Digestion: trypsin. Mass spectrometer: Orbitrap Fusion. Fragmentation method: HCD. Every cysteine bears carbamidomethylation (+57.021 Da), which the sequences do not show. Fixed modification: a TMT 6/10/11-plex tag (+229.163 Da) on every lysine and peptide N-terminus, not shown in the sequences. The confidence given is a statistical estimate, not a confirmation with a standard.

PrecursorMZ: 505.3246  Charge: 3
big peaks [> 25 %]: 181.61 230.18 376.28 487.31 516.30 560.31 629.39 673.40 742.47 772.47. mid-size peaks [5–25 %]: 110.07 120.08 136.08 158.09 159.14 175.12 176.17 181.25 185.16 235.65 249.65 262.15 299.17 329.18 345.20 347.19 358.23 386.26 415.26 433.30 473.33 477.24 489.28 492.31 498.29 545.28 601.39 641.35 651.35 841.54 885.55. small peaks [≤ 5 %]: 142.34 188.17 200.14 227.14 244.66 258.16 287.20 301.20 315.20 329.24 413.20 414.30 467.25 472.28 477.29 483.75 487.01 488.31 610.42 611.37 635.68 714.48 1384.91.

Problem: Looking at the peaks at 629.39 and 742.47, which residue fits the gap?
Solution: Taking the difference yields 113.08, in agreement with leucine or isoleucine (L/I), residue mass 113.08.

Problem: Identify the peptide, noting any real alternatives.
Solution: GQTLLVIANLSR (0.90)

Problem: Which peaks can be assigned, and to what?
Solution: 175.12 = y1+ +R, 262.15 = y2+ +S, 489.28 = y4+ +NL, 560.31 = y5+ +A, 673.40 = y6+ +I, 772.47 = y7+ +V, 885.55 = y8+ +L, 415.26 = b2+ +GQ, 516.30 = b3+ +T, 629.39 = b4+ +L, 742.47 = b5+ +L, 841.54 = b6+ +V, 158.09 = y1-NH3+, 498.29 = b3-H2O+, 611.37 = b4-H2O+, 488.31 = a3+, 299.17 = int(IAN)

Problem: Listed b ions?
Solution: b2, b3, b4, b5 and b6.

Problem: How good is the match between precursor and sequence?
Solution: The theoretical m/z is 505.3136, which gives an error of +21.7 ppm.